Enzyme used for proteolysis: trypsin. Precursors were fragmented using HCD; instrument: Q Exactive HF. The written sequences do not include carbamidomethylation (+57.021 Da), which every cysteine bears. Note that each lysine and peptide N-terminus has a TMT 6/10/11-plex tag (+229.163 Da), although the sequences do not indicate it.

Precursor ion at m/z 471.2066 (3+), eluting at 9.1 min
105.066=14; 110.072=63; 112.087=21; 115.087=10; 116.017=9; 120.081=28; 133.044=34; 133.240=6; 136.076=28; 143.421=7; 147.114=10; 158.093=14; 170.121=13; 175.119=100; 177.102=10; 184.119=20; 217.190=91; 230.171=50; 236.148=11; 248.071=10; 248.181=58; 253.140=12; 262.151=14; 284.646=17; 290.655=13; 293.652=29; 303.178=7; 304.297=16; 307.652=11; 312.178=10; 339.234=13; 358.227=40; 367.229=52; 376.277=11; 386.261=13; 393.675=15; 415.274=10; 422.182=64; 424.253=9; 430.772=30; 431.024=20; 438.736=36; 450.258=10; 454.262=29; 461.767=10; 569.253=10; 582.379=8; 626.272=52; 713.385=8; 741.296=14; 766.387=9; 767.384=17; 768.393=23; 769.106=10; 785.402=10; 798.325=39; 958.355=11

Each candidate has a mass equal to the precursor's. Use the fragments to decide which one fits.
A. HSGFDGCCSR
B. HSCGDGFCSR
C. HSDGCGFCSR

B fits best.

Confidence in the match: 0.99
Peak identities:
175.119,y(1)
262.151,y(2)
422.182,y(3)
569.253,y(4)
626.272,y(5)
741.296,y(6)
798.325,y(7)
958.355,y(8)
367.229,b(1)
184.119,b(1)²⁺
454.262,b(2)
307.652,b(3)²⁺
393.675,b(5)²⁺
158.093,y(1)-NH3
339.234,a(1)
248.071,internal SC
110.072,immonium H
112.087,immonium R-NH3
120.081,immonium F
133.044,immonium C(cam)
230.171,cleaved tag